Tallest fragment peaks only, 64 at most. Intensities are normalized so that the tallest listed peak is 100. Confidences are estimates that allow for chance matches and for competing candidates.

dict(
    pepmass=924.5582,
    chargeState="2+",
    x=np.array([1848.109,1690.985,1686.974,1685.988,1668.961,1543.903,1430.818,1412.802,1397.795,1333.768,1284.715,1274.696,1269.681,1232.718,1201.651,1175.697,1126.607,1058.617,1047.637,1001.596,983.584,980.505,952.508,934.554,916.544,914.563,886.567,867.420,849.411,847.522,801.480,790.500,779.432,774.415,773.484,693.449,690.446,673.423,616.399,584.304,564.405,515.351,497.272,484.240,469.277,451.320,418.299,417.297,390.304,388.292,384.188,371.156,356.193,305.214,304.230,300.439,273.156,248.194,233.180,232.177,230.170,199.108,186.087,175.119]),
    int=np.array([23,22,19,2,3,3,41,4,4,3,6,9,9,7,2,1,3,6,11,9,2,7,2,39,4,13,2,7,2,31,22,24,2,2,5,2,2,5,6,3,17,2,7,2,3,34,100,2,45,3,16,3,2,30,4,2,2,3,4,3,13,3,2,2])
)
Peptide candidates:
1. [+304.2071]-LPTGQISGPEIK[+304.2071] 0.99
Elemental formula: C71[13C]14H144N16[15N]4O24 | Monoisotopic mass: 1847.1013 Da | Error: +0.3 ppm | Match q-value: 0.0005 | Species: Homo sapiens | Residues the ladder does not order: none
Identified fragments: y1 = 451.320; y2 = 564.405; y3 = 693.449; y4 = 790.500; y5 = 847.522; y6 = 934.554; y7 = 1047.637; y8 = 1175.697; y9 = 1232.718; y10 = 1333.768; y11 = 1430.818; b1 = 418.299; b2 = 515.351; b3 = 616.399; b4 = 673.423; b5 = 801.480; b6 = 914.563; b7 = 1001.596; b8 = 1058.617; b10 = 1284.715; b11 = 1397.795; y6-H2O = 916.544; y11-H2O = 1412.802; b7-H2O = 983.584; a1 = 390.304; a5 = 773.484; a6 = 886.567; prec = 1848.109; internal-GQ = 186.087; internal-PT = 199.108; internal-SGPE = 371.156; internal-PTGQ = 384.188; internal-PTGQI = 497.272; internal-PTGQIS = 584.304; whole tag = 305.214

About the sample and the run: The biological material was derived from Homo sapiens. The digestion used trypsin. Acquired on Q Exactive HF-X. The peak lists were processed by MaxQuant, which moves fragments of known charge to their 1+ m/z.